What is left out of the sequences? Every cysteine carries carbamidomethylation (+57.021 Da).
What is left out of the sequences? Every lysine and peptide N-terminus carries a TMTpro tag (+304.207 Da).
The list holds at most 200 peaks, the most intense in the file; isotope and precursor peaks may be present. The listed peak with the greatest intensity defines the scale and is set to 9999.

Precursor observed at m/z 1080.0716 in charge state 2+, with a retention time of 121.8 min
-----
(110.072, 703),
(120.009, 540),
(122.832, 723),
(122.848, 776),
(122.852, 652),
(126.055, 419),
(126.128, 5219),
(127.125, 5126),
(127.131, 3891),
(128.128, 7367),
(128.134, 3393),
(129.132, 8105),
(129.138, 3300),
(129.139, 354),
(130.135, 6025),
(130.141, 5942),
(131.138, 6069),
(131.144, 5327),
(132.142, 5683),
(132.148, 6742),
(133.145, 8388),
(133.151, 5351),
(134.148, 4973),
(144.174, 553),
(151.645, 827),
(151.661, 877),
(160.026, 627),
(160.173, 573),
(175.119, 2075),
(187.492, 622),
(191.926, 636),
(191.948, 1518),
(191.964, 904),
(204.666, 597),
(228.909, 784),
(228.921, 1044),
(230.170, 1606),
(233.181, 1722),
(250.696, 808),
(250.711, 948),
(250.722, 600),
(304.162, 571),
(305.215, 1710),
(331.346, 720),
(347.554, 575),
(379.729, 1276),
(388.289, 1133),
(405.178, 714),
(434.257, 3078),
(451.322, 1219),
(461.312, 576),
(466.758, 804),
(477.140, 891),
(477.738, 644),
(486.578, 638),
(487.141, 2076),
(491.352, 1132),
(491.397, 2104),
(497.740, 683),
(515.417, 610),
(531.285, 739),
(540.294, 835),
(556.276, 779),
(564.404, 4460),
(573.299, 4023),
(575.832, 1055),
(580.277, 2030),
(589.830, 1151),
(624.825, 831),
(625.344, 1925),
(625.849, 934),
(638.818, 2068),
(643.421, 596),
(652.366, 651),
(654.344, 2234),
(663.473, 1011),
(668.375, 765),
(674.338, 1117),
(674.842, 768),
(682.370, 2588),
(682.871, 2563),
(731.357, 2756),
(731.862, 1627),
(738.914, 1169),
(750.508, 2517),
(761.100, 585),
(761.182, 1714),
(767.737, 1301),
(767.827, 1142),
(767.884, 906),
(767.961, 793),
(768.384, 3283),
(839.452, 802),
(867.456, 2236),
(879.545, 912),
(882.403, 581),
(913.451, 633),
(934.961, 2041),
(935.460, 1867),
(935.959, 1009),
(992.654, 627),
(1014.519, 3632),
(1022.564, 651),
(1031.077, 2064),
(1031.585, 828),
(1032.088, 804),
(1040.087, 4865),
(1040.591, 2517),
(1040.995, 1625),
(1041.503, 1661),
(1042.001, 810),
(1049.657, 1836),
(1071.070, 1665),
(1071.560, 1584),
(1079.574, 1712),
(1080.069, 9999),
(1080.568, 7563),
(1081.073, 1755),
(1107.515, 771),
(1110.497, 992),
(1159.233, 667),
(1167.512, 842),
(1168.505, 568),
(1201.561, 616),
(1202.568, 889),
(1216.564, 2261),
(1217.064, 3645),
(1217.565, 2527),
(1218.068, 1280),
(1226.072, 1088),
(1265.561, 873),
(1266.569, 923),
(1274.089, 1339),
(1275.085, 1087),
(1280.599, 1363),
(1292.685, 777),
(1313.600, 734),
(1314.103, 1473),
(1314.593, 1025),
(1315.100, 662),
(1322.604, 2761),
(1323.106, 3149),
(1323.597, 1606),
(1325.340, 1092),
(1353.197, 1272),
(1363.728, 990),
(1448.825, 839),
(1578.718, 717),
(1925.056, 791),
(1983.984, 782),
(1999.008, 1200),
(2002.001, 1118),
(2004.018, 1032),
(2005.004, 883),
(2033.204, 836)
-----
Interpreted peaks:
y2 +KI: 564.404
y3 +V: 663.473
y4 +S: 750.508
y5 +E: 879.545
y7 +GI: 1049.657
y8 +Y(+79.97): 1292.685
b1 +E: 434.257
b3 +GY: 654.344
b4 +N: 768.384
b5 +V: 867.456
b6 +Y(+79.97): 1110.497
b7 +G: 1167.512
b8 +I: 1280.599
b12^2+: 1014.519
b11-NH3: 1578.718
prec-H3PO4^2+: 1031.077
prec-H2O^2+: 1071.070
prec^2+: 1080.069
cleaved tag: 305.215
reporter: 126.128
reporter: 127.125
reporter: 127.131
reporter: 128.128
reporter: 128.134
reporter: 129.132
reporter: 129.138
reporter: 129.139
reporter: 130.135
reporter: 130.141
reporter: 131.138
reporter: 131.144
reporter: 132.142
reporter: 132.148
reporter: 133.145
reporter: 133.151
reporter: 134.148
prec-H3PO4^2+ iso1: 1031.585
prec-H3PO4^2+ iso2: 1032.088
prec^2+ iso1: 1080.568
prec^2+ iso2: 1081.073
Likeliest peptide: EGYNVY(+79.97)GIESVKI
Posterior probability: 99%
Modifications: phosphorylation on Y6 | Chemical formula: C83[13C]14H154N17[15N]4O31P | Theoretical neutral mass: 2158.1208 Da | Precursor error: +3.6 ppm | Intensity explained: 52% | Backbone bonds with an ion: 11 of 12 | From protein: Glutamate receptor 2 (Gria2, P23819) | Residues: 871-883 | Species: Mus musculus | Residues whose order the peaks leave open: G2-Y3

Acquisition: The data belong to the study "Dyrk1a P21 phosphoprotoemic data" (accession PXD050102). The sample was taken from Mus musculus. Experimental condition: material: whole brain; time: postnatal day 21; extract: phosphopeptide immunoaffinity enrichment. The sample was digested using trypsin. The spectra come from Orbitrap Fusion, and fragmentation was by HCD.